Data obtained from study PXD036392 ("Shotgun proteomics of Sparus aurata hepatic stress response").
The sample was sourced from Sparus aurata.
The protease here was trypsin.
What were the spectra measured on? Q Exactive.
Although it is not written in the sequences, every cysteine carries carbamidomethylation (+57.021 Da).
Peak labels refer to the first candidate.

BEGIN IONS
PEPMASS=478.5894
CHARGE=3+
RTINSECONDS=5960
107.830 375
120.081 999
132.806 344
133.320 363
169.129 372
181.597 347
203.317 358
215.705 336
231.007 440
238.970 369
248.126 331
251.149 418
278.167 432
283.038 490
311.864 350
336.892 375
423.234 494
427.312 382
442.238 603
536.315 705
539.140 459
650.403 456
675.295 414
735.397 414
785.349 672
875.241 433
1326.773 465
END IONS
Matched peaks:
423.234  y3
536.315  y4
251.149  b2
785.349  b7
120.081  immonium F
Match: LHTGNFDILTFR [fairly high]
Modifications: none
Elemental formula: C66H100N18O18
Theoretical neutral mass: 1432.7463 Da
Matched intensity: 27%
Bond coverage: 4 of 11
Protein's organism: Sparus aurata
Neutral mass: 1432.746 Da